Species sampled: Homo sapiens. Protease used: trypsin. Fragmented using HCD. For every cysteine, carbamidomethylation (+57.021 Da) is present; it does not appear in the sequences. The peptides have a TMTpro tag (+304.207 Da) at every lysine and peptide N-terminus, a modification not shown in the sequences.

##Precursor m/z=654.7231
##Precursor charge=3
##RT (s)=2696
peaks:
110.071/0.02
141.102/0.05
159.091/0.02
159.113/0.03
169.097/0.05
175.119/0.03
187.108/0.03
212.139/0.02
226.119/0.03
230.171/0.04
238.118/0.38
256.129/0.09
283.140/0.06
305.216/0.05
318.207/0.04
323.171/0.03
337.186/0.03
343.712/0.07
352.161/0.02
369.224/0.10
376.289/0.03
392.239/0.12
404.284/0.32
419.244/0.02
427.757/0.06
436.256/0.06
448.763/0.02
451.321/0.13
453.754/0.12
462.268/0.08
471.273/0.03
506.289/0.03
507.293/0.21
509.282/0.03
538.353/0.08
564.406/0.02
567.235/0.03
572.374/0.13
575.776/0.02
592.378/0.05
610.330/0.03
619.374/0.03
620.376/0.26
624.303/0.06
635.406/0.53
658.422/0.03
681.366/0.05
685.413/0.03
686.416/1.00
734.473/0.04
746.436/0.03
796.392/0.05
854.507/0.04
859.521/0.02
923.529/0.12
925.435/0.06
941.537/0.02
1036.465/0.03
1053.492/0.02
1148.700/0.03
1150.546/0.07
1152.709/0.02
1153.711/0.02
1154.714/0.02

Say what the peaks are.
141.102: int. PA-28; 159.113: int. SV-28; 169.097: int. PA; 187.108: int. SV; 238.118: int. PAS-18; 256.129: int. PAS; 283.140: int. PAN; 305.216: intact tag; 318.207: y3^2; 376.289: a1; 404.284: b1; 451.321: y1; 538.353: y2; 572.374: b3; 635.406: y3; 658.422: a4; 686.416: b4; 734.473: y4; 854.507: b6; 923.529: b7-18; 941.537: b7

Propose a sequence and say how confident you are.
VPANPASVSTVPSK
Estimated confidence: firm, 99%

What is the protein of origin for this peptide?
Mitochondrial antiviral-signaling protein (MAVS, Q7Z434), residues 312 to 325.

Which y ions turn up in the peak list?
y1, y2, y3 and y4.

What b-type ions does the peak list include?
b1, b3, b4, b6 and b7.

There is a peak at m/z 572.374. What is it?
At m/z 572.374 the ion is b3, which denotes the first 3 residues (VPA), charge 1+.